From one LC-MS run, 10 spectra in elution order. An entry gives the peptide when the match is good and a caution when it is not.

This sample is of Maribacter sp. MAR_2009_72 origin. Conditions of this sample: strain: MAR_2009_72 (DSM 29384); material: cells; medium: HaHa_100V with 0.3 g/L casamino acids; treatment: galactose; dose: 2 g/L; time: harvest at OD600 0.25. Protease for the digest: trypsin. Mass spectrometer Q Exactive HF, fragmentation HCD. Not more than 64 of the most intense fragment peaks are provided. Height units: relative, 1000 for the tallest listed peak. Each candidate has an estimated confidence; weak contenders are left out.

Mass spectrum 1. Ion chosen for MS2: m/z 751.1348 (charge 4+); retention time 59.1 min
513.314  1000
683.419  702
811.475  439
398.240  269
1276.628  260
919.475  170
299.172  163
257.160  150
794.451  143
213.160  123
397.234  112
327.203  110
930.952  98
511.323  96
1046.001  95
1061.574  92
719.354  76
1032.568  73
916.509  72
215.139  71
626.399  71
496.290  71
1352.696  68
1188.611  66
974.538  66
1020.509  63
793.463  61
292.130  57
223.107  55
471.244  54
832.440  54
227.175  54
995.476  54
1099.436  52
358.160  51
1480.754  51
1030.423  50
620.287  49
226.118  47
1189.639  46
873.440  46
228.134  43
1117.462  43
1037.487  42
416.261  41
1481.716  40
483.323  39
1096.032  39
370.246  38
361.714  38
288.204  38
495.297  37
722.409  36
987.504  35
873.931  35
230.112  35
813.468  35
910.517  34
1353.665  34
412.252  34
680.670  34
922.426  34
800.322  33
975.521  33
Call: VLNAIQTAVTEN[Deamidated]GAHQYQSYQGLPQLR at M+1 - 0.90
Calculated monoisotopic mass: 2999.5101 Da
Cleavages seen: 18 of 26
Neutral mass: 3000.510 Da (M+1 peak)
Marked peaks:
513.314  1000 y4
683.419  702 y6
811.475  439 none
398.240  269 b4
1276.628  260 none
919.475  170 none
299.172  163 internal LNA
257.160  150 y4++
794.451  143 none
213.160  123 b2
397.234  112 none
327.203  110 b3
930.952  98 y16++
511.323  96 b5
1046.001  95 y18++
1061.574  92 y9
719.354  76 none
1032.568  73 none
916.509  72 none
215.139  71 none
626.399  71 y5
496.290  71 y4-NH3
1352.696  68 y11
1188.611  66 none
974.538  66 y8
1020.509  63 none
793.463  61 b8-H2O
292.130  57 internal QY
223.107  55 none
471.244  54 none
832.440  54 none
227.175  54 none
995.476  54 y17++
1099.436  52 none
358.160  51 none
1480.754  51 y12
1030.423  50 none
620.287  49 none
226.118  47 internal PQ
1189.639  46 y10
873.440  46 y15++
228.134  43 internal LN
1117.462  43 none
1037.487  42 y18-NH3++
416.261  41 y3
1481.716  40 none
483.323  39 none
1096.032  39 none
370.246  38 a4
361.714  38 none
288.204  38 y2
495.297  37 none
722.409  36 none
987.504  35 none
873.931  35 none
230.112  35 internal QT
813.468  35 none
910.517  34 none
1353.665  34 none
412.252  34 internal LNAI
680.670  34 none
922.426  34 none
800.322  33 none
975.521  33 none

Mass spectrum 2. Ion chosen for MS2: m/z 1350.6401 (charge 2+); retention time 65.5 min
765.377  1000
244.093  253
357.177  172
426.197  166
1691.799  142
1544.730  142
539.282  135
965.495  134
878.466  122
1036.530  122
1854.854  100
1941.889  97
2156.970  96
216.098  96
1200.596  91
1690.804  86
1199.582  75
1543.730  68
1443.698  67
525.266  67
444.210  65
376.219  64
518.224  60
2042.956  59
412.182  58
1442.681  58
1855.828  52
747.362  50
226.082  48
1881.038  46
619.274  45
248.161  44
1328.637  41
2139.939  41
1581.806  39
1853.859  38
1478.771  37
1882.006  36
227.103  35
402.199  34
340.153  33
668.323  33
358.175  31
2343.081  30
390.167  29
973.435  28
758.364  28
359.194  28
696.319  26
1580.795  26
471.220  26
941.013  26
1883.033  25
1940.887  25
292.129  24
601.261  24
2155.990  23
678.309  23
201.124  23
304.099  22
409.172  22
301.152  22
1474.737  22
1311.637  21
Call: NEISVNTSYFTNEYASLPEYQTK at M+2 - 0.90; else NEISVN[Deamidated]TSYFTNEYASLPEYQTK at M+1 - 0.05
Deamidation and a 13C precursor both add about 1 Da.
Calculated monoisotopic mass: 2697.2446 Da
Cleavages seen: 18 of 22
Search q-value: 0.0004
Neutral mass: 2699.266 Da (M+2 peak)
Marked peaks (best match):
765.377  1000 y6
244.093  253 b2
357.177  172 b3
426.197  166 b4-H2O
1691.799  142 y14 13C
1544.730  142 y13 13C
539.282  135 y4
965.495  134 y8
878.466  122 y7
1036.530  122 y9
1854.854  100 y15 13C
1941.889  97 y16 13C
2156.970  96 none
216.098  96 a2
1200.596  91 none
1690.804  86 y14
1199.582  75 none
1543.730  68 y13
1443.698  67 none
525.266  67 b5-H2O
444.210  65 b4
376.219  64 y3
518.224  60 internal PEYQ
2042.956  59 none
412.182  58 none
1442.681  58 y12
1855.828  52 none
747.362  50 y6-H2O
226.082  48 b2-H2O
1881.038  46 none
619.274  45 internal PEYQT
248.161  44 y2
1328.637  41 y11
2139.939  41 none
1581.806  39 none
1853.859  38 y15
1478.771  37 none
1882.006  36 none
227.103  35 internal PE
402.199  34 internal SVNT
340.153  33 b3-NH3
668.323  33 y5
358.175  31 none
2343.081  30 none
390.167  29 internal PEY
973.435  28 none
758.364  28 b7
359.194  28 y3-NH3
696.319  26 none
1580.795  26 none
471.220  26 none
941.013  26 none
1883.033  25 none
1940.887  25 y16
292.129  24 internal YQ
601.261  24 none
2155.990  23 y18
678.309  23 none
201.124  23 internal IS
304.099  22 none
409.172  22 none
301.152  22 internal SVN
1474.737  22 none
1311.637  21 none

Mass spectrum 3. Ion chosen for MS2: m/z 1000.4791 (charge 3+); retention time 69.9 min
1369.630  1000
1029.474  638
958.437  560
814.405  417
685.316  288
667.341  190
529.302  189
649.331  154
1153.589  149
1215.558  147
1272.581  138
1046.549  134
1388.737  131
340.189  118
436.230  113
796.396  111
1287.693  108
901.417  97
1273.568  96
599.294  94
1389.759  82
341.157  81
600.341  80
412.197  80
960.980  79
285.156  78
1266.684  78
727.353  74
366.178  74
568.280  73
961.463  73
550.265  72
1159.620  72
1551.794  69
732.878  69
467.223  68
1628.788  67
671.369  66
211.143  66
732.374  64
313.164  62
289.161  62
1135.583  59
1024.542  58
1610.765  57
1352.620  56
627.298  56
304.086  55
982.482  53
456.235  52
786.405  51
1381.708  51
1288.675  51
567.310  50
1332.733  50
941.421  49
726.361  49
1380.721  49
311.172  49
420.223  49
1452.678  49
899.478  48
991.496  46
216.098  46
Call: IDHTTVFPLELNTM[Oxidation]PGWAGSSQYFNR at M+2 - 0.95
Calculated monoisotopic mass: 2996.4127 Da
Cleavages seen: 20 of 25
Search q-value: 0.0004
Neutral mass: 2998.415 Da (M+2 peak)
Marked peaks:
1369.630  1000 y12
1029.474  638 y9
958.437  560 y8
814.405  417 b7
685.316  288 y12++
667.341  190 b6
529.302  189 none
649.331  154 b6-H2O
1153.589  149 b10
1215.558  147 y10
1272.581  138 y11
1046.549  134 none
1388.737  131 none
340.189  118 internal PLE
436.230  113 y3
796.396  111 b7-H2O
1287.693  108 none
901.417  97 y7
1273.568  96 none
599.294  94 y4
1389.759  82 none
341.157  81 none
600.341  80 none
412.197  80 internal PGWA
960.980  79 none
285.156  78 none
1266.684  78 b11
727.353  74 y5
366.178  74 b3
568.280  73 b5
961.463  73 none
550.265  72 b5-H2O
1159.620  72 none
1551.794  69 none
732.878  69 b13-NH3++
467.223  68 b4
1628.788  67 b14
671.369  66 none
211.143  66 internal PL
732.374  64 b13-H2O++
313.164  62 none
289.161  62 y2
1135.583  59 b10-H2O
1024.542  58 b9
1610.765  57 none
1352.620  56 none
627.298  56 none
304.086  55 none
982.482  53 none
456.235  52 b8++
786.405  51 none
1381.708  51 none
1288.675  51 none
567.310  50 internal PLELN
1332.733  50 none
941.421  49 y8-NH3
726.361  49 none
1380.721  49 b12
311.172  49 none
420.223  49 none
1452.678  49 none
899.478  48 none
991.496  46 none
216.098  46 internal NT

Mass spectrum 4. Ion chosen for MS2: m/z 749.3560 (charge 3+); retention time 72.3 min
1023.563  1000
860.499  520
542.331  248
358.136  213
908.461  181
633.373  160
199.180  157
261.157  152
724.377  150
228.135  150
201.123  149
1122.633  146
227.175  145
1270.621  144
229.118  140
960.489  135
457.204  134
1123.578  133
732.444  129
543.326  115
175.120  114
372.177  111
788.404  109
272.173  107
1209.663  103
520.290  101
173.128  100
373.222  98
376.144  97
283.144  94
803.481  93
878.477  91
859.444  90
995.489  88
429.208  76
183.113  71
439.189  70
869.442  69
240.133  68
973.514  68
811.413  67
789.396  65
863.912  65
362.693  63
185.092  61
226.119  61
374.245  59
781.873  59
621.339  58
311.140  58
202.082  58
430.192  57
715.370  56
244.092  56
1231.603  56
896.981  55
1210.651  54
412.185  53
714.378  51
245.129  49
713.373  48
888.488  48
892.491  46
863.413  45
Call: IDQFYSM[Oxidation]IEEGMKDPAINK at M+1 - 0.80
Neutral mass: 2245.046 Da (M+1 peak)
Marked peaks:
1023.563  1000 none
860.499  520 none
542.331  248 y5
358.136  213 none
908.461  181 none
633.373  160 none
199.180  157 none
261.157  152 y2
724.377  150 none
228.135  150 none
201.123  149 a2
1122.633  146 none
227.175  145 none
1270.621  144 none
229.118  140 b2
960.489  135 none
457.204  134 none
1123.578  133 none
732.444  129 none
543.326  115 none
175.120  114 none
372.177  111 none
788.404  109 none
272.173  107 none
1209.663  103 none
520.290  101 none
173.128  100 none
373.222  98 none
376.144  97 none
283.144  94 none
803.481  93 none
878.477  91 none
859.444  90 none
995.489  88 none
429.208  76 none
183.113  71 none
439.189  70 none
869.442  69 none
240.133  68 none
973.514  68 y9
811.413  67 none
789.396  65 none
863.912  65 none
362.693  63 none
185.092  61 none
226.119  61 none
374.245  59 y3
781.873  59 none
621.339  58 none
311.140  58 none
202.082  58 none
430.192  57 none
715.370  56 none
244.092  56 none
1231.603  56 y11
896.981  55 none
1210.651  54 none
412.185  53 none
714.378  51 none
245.129  49 none
713.373  48 none
888.488  48 none
892.491  46 none
863.413  45 none

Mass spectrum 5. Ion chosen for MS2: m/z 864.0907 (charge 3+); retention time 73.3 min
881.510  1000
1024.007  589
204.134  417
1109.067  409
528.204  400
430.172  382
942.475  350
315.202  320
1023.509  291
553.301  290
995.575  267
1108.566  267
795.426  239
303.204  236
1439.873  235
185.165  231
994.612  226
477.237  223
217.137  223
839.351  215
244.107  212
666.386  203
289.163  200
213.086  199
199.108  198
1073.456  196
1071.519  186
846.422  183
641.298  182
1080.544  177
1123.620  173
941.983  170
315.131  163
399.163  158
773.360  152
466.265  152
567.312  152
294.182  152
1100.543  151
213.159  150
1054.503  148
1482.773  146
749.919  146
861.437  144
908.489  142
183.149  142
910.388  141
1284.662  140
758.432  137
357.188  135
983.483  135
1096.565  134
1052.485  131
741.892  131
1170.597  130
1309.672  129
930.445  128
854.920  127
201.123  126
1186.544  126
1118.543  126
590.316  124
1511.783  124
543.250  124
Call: ADWGLYYRPIEDN[Deamidated]SLEISYVGK at M+1 - 0.90
Calculated monoisotopic mass: 2588.2435 Da
Cleavages seen: 10 of 21
Neutral mass: 2589.250 Da (M+1 peak)
Marked peaks:
881.510  1000 none
1024.007  589 y17++
204.134  417 y2
1109.067  409 y19++
528.204  400 none
430.172  382 b4
942.475  350 y16++
315.202  320 none
1023.509  291 none
553.301  290 y5
995.575  267 none
1108.566  267 none
795.426  239 y7
303.204  236 y3
1439.873  235 none
185.165  231 none
994.612  226 none
477.237  223 none
217.137  223 none
839.351  215 none
244.107  212 none
666.386  203 y6
289.163  200 none
213.086  199 none
199.108  198 none
1073.456  196 none
1071.519  186 none
846.422  183 none
641.298  182 none
1080.544  177 y18++
1123.620  173 none
941.983  170 none
315.131  163 none
399.163  158 none
773.360  152 none
466.265  152 y4
567.312  152 none
294.182  152 none
1100.543  151 y19-NH3++
213.159  150 none
1054.503  148 none
1482.773  146 none
749.919  146 none
861.437  144 none
908.489  142 none
183.149  142 none
910.388  141 none
1284.662  140 none
758.432  137 none
357.188  135 none
983.483  135 none
1096.565  134 none
1052.485  131 none
741.892  131 none
1170.597  130 none
1309.672  129 none
930.445  128 none
854.920  127 none
201.123  126 none
1186.544  126 none
1118.543  126 none
590.316  124 none
1511.783  124 none
543.250  124 b5

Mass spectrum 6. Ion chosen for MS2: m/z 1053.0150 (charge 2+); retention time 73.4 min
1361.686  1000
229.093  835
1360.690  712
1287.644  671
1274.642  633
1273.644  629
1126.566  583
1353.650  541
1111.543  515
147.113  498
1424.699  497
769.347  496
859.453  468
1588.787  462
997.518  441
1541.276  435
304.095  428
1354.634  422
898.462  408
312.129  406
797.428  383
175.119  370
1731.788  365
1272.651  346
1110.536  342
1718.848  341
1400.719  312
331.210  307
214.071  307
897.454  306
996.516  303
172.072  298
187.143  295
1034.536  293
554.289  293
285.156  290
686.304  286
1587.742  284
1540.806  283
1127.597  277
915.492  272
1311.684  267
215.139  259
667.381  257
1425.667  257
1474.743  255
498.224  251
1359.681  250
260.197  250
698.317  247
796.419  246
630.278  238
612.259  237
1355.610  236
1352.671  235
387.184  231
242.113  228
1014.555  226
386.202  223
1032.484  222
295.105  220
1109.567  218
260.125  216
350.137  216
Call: GNITEDLSFEVTSTN[Deamidated]SFLK at M+2 - 0.90
Calculated monoisotopic mass: 2102.0055 Da
Cleavages seen: 12 of 18
Neutral mass: 2104.015 Da (M+2 peak)
Marked peaks:
1361.686  1000 y12 13C
229.093  835 none
1360.690  712 y12
1287.644  671 none
1274.642  633 y11 13C
1273.644  629 y11
1126.566  583 y10
1353.650  541 none
1111.543  515 none
147.113  498 y1
1424.699  497 none
769.347  496 none
859.453  468 none
1588.787  462 y14
997.518  441 y9
1541.276  435 none
304.095  428 none
1354.634  422 none
898.462  408 y8
312.129  406 none
797.428  383 none
175.119  370 none
1731.788  365 none
1272.651  346 none
1110.536  342 none
1718.848  341 none
1400.719  312 none
331.210  307 none
214.071  307 none
897.454  306 none
996.516  303 none
172.072  298 b2
187.143  295 none
1034.536  293 none
554.289  293 none
285.156  290 b3
686.304  286 none
1587.742  284 none
1540.806  283 none
1127.597  277 none
915.492  272 none
1311.684  267 none
215.139  259 none
667.381  257 none
1425.667  257 none
1474.743  255 none
498.224  251 b5-NH3
1359.681  250 none
260.197  250 y2
698.317  247 none
796.419  246 none
630.278  238 b6
612.259  237 b6-H2O
1355.610  236 none
1352.671  235 none
387.184  231 none
242.113  228 none
1014.555  226 none
386.202  223 b4
1032.484  222 none
295.105  220 none
1109.567  218 none
260.125  216 none
350.137  216 internal N[Deamidated]SF

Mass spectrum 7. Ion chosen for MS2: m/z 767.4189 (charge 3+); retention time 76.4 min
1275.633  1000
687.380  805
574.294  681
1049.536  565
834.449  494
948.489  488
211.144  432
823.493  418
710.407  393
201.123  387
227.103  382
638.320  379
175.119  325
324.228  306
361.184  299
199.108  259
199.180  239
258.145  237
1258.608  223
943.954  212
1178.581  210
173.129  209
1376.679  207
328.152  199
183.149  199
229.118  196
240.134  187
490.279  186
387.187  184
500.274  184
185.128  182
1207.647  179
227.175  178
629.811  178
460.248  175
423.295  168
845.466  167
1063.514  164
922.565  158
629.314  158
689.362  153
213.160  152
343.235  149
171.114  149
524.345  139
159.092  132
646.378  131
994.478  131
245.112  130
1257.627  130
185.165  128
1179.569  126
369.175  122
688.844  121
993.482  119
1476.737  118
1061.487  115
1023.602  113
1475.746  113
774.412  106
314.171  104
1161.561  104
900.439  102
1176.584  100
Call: LSGLEPLIVTPETNFINVGER at M+2 - 0.98
Calculated monoisotopic mass: 2297.2267 Da
Cleavages seen: 16 of 20
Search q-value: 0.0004
Neutral mass: 2299.235 Da (M+2 peak)
Marked peaks:
1275.633  1000 y11
687.380  805 y6
574.294  681 y5
1049.536  565 y9
834.449  494 y7
948.489  488 y8
211.144  432 internal PL
823.493  418 b8
710.407  393 b7
201.123  387 b2
227.103  382 internal EP
638.320  379 y11++
175.119  325 y1
324.228  306 internal PLI
361.184  299 y3
199.108  259 internal TP
199.180  239 internal LI-CO
258.145  237 b3
1258.608  223 y11-NH3
943.954  212 none
1178.581  210 y10
173.129  209 a2
1376.679  207 y12
328.152  199 internal TPE
183.149  199 internal PL-CO
229.118  196 none
240.134  187 b3-H2O
490.279  186 none
387.187  184 internal SGLE
500.274  184 b5
185.128  182 none
1207.647  179 none
227.175  178 internal LI
629.811  178 y11-NH3++
460.248  175 y4
423.295  168 internal PLIV
845.466  167 none
1063.514  164 none
922.565  158 b9
629.314  158 y11-H2O++
689.362  153 none
213.160  152 internal IV
343.235  149 none
171.114  149 internal GL
524.345  139 internal PLIVT
159.092  132 none
646.378  131 none
994.478  131 none
245.112  130 none
1257.627  130 y11-H2O
185.165  128 internal IV-CO
1179.569  126 none
369.175  122 none
688.844  121 y12++
993.482  119 none
1476.737  118 y13 13C
1061.487  115 none
1023.602  113 b10
1475.746  113 y13
774.412  106 none
314.171  104 none
1161.561  104 y10-NH3
900.439  102 none
1176.584  100 none

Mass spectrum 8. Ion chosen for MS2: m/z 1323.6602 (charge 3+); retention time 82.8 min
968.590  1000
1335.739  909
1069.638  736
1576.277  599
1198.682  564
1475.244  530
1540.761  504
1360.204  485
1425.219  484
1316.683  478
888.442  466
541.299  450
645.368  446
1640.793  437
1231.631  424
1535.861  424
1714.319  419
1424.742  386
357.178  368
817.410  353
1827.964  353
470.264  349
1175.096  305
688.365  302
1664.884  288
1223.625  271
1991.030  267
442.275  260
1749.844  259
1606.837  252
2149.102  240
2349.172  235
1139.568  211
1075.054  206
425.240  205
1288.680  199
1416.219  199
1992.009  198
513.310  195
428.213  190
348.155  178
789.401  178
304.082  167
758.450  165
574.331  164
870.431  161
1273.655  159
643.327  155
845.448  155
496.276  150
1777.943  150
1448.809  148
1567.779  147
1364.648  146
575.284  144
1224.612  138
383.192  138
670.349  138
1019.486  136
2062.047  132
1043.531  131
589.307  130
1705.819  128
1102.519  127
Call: AGVELAFEAMTESGIIAESAYYESLHETPLIANTIAR at M+1 - 0.99
Calculated monoisotopic mass: 3966.9561 Da
Cleavages seen: 27 of 36
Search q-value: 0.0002
Neutral mass: 3967.959 Da (M+1 peak)
Marked peaks:
968.590  1000 y9
1335.739  909 y12
1069.638  736 y10
1576.277  599 y29++
1198.682  564 y11
1475.244  530 y27++
1540.761  504 y28++
1360.204  485 y25++
1425.219  484 none
1316.683  478 y24++
888.442  466 b9
541.299  450 b6
645.368  446 y6
1640.793  437 y30++
1231.631  424 y22++
1535.861  424 y14
1714.319  419 y31++
1424.742  386 y26++
357.178  368 b4
817.410  353 b8
1827.964  353 y16
470.264  349 b5
1175.096  305 y21++
688.365  302 b7
1664.884  288 y15
1223.625  271 none
1991.030  267 y17
442.275  260 y4-H2O
1749.844  259 y32++
1606.837  252 none
2149.102  240 y19
2349.172  235 y21
1139.568  211 y20++
1075.054  206 y19++
425.240  205 none
1288.680  199 none
1416.219  199 y26-NH3++
1992.009  198 none
513.310  195 none
428.213  190 none
348.155  178 internal AFE
789.401  178 none
304.082  167 none
758.450  165 y7
574.331  164 y5
870.431  161 b9-H2O
1273.655  159 none
643.327  155 none
845.448  155 none
496.276  150 none
1777.943  150 none
1448.809  148 y13
1567.779  147 y29-NH3++
1364.648  146 none
575.284  144 none
1224.612  138 none
383.192  138 none
670.349  138 b7-H2O
1019.486  136 b10
2062.047  132 y18
1043.531  131 none
589.307  130 none
1705.819  128 y31-NH3++
1102.519  127 b11-H2O

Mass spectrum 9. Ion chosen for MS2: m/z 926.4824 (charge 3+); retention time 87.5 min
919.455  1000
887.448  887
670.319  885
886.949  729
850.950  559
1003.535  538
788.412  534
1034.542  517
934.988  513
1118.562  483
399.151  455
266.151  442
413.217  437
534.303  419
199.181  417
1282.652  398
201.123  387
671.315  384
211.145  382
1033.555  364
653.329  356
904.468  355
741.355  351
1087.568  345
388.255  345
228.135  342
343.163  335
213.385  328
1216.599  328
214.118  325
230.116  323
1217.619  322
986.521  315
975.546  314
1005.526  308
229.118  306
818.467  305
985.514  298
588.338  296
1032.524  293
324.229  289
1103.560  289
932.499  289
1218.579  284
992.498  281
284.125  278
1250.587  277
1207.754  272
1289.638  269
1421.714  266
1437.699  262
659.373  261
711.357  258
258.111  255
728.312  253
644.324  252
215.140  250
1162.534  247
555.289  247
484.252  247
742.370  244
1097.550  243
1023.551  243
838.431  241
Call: VGADTSIIFVPPAFAADAIMEAAEAGIK at M+2 - 0.99
Calculated monoisotopic mass: 2774.4201 Da
Cleavages seen: 14 of 27
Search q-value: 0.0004
Neutral mass: 2776.425 Da (M+2 peak)
Marked peaks:
919.455  1000 y9
887.448  887 y18++ 13C
670.319  885 none
886.949  729 y18++
850.950  559 none
1003.535  538 b10
788.412  534 y8
1034.542  517 none
934.988  513 none
1118.562  483 none
399.151  455 none
266.151  442 internal PPA
413.217  437 internal PPAF
534.303  419 none
199.181  417 none
1282.652  398 none
201.123  387 none
671.315  384 none
211.145  382 none
1033.555  364 none
653.329  356 none
904.468  355 b9
741.355  351 none
1087.568  345 none
388.255  345 y4
228.135  342 b3
343.163  335 b4
213.385  328 none
1216.599  328 none
214.118  325 none
230.116  323 none
1217.619  322 none
986.521  315 none
975.546  314 a10
1005.526  308 none
229.118  306 none
818.467  305 none
985.514  298 none
588.338  296 y6
1032.524  293 y10
324.229  289 none
1103.560  289 y11
932.499  289 none
1218.579  284 none
992.498  281 none
284.125  278 none
1250.587  277 none
1207.754  272 none
1289.638  269 y13
1421.714  266 none
1437.699  262 none
659.373  261 y7
711.357  258 none
258.111  255 none
728.312  253 none
644.324  252 b7
215.140  250 none
1162.534  247 none
555.289  247 internal PPAFAA
484.252  247 internal PPAFA
742.370  244 none
1097.550  243 none
1023.551  243 none
838.431  241 y17++

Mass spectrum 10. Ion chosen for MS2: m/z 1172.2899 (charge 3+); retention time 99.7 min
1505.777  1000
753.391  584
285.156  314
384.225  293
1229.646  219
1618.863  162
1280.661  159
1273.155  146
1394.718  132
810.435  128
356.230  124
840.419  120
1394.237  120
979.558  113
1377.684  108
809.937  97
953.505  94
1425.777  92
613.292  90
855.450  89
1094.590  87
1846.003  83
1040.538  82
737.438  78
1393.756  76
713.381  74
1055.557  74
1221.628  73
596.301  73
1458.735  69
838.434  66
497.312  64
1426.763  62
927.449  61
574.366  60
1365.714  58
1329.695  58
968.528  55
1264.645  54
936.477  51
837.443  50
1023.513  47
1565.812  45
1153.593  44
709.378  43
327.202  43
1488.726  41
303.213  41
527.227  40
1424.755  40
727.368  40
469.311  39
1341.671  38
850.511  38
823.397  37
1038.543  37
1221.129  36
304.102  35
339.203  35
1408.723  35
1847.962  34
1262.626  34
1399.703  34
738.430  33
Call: GINVITEGALSPSGTGNVNIIPQWDELYSAIRK at M+2 - 0.99
Calculated monoisotopic mass: 3511.8311 Da
Cleavages seen: 17 of 32
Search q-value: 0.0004
Neutral mass: 3513.848 Da (M+2 peak)
Marked peaks:
1505.777  1000 y12
753.391  584 y12++
285.156  314 b3
384.225  293 b4
1229.646  219 y22++
1618.863  162 y13
1280.661  159 y10
1273.155  146 y23++
1394.718  132 none
810.435  128 y13++ 13C
356.230  124 a4
840.419  120 none
1394.237  120 none
979.558  113 y8
1377.684  108 none
809.937  97 y13++
953.505  94 none
1425.777  92 none
613.292  90 none
855.450  89 b9
1094.590  87 y9
1846.003  83 y15
1040.538  82 none
737.438  78 y6
1393.756  76 none
713.381  74 none
1055.557  74 b11
1221.628  73 b13-H2O
596.301  73 none
1458.735  69 none
838.434  66 b9-NH3
497.312  64 b5
1426.763  62 none
927.449  61 none
574.366  60 y5
1365.714  58 none
1329.695  58 y24++
968.528  55 b10
1264.645  54 y23-NH3++
936.477  51 none
837.443  50 b9-H2O
1023.513  47 none
1565.812  45 none
1153.593  44 none
709.378  43 b7-H2O
327.202  43 internal INV
1488.726  41 y12-NH3
303.213  41 y2
527.227  40 internal PQWD
1424.755  40 none
727.368  40 none
469.311  39 a5
1341.671  38 none
850.511  38 y7
823.397  37 none
1038.543  37 b11-NH3
1221.129  36 y22-NH3++
304.102  35 none
339.203  35 internal IPQ
1408.723  35 y11
1847.962  34 none
1262.626  34 none
1399.703  34 none
738.430  33 none